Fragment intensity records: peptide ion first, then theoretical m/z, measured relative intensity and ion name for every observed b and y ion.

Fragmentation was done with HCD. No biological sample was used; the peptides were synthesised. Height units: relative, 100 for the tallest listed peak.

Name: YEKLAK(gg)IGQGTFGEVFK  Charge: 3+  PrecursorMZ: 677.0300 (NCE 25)
1182.615   13 (y11)
1069.531   65 (y10)
1017.573   11 (b8)
1012.510   23 (y9)
960.551   23 (b7)
941.989   4 (b16++)
933.510   11 (y16++)
884.451   100 (y8)
868.988   49 (y15++)
868.454   7 (b15++)
847.467   34 (b6)
827.430   25 (y7)
818.920   7 (b14++)
804.941   20 (y14++)
748.399   17 (y13++)
726.382   38 (y6)
725.888   4 (b12++)
712.880   20 (y12++)
652.354   10 (b11++)
605.329   28 (b5)
601.830   9 (b10++)
591.811   10 (y11++)
579.314   23 (y5)
573.319   28 (b9++)
535.269   11 (y10++)
534.292   17 (b4)
522.292   2 (y4)
509.290   14 (b8++)
506.759   10 (y9++)
480.779   29 (b7++)
424.237   24 (b6++)
421.208   9 (b3)
393.250   8 (y3)
294.181   15 (y2)
293.113   37 (b2)
147.113   10 (y1)

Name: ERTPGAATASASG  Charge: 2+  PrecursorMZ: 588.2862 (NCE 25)
1013.501   73 (b11)
942.464   46 (b10)
855.432   60 (b9)
789.374   15 (y10)
784.395   28 (b8)
683.347   39 (b7)
612.310   16 (b6)
550.770   100 (b12++)
507.254   54 (b11++)
471.736   70 (b10++)
428.220   36 (b9++)
392.701   21 (b8++)
392.178   16 (y5)
321.140   21 (y4)
234.108   19 (y3)
163.071   84 (y2)

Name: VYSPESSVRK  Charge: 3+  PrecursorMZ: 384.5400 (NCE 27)
889.474   3 (y8)
802.442   23 (y7)
705.389   28 (y6)
576.346   29 (y5)
526.772   15 (y9++)
489.314   6 (y4)
445.241   78 (y8++)
402.282   6 (y3)
401.725   100 (y7++)
353.198   4 (y6++)
263.139   8 (b2)
147.113   8 (y1)

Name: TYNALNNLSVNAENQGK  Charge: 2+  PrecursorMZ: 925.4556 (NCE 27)
1585.793   5 (y15)
1471.750   12 (y14)
1400.713   26 (y13)
1287.629   68 (y12)
1275.633   3 (b12)
1173.586   34 (y11)
1090.553   2 (b10)
1059.543   31 (y10)
991.484   2 (b9)
946.459   100 (y9)
904.452   15 (b8)
859.427   34 (y8)
793.400   4 (y15++)
791.368   9 (b7)
760.358   58 (y7)
736.379   2 (y14++)
700.860   2 (y13++)
677.325   6 (b6)
646.315   21 (y6)
575.278   17 (y5)
563.282   13 (b5)
450.198   45 (b4)
446.236   27 (y4)
379.161   28 (b3)
332.193   8 (y3)
265.118   19 (b2)
204.134   16 (y2)
147.113   2 (y1)

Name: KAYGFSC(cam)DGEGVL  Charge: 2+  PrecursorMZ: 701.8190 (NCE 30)
1271.536   12 (b12)
1172.468   100 (b11)
1115.446   25 (b10)
1040.435   2 (y10)
986.404   12 (b9)
983.414   2 (y9)
929.382   16 (b8)
836.345   1 (y8)
814.355   8 (b7)
654.325   8 (b6)
636.272   3 (b12++)
586.737   22 (b11++)
567.293   34 (b5)
558.227   9 (b10++)
493.705   4 (b9++)
465.195   2 (b8++)
420.224   7 (b4)
363.203   13 (b3)
288.192   4 (y3)
231.170   14 (y2)
200.139   7 (b2)
132.102   29 (y1)

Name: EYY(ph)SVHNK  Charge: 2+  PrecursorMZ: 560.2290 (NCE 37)
827.345   82 (y6)
584.315   65 (y5)
497.283   15 (y4)
398.215   92 (y3)
261.156   100 (y2)
147.113   47 (y1)

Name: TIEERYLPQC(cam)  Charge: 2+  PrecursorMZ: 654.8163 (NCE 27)
1130.584   20 (b9)
1094.494   34 (y8)
965.451   6 (y7)
905.473   100 (b7)
836.408   3 (y6)
792.389   12 (b6)
629.325   6 (b5)
517.244   3 (y4)
501.766   2 (b8++)
473.224   9 (b4)
404.160   85 (y3)
344.182   1 (b3)
307.107   6 (y2)
215.139   10 (b2)
179.048   24 (y1)

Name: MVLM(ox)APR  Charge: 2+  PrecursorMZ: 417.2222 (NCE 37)
702.397   16 (y6)
603.328   48 (y5)
490.244   45 (y4)
343.209   48 (y3)
302.168   2 (y5++)
272.172   100 (y2)
231.116   32 (b2)
175.119   95 (y1)

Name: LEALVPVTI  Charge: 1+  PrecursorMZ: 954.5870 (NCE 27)
823.492   1 (b8)
722.445   1 (b7)
623.376   5 (b6)
528.339   8 (y5)
526.324   18 (b5)
429.271   100 (y4)
427.255   31 (b4)
332.218   1 (y3)
314.171   31 (b3)
243.134   5 (b2)
233.150   17 (y2)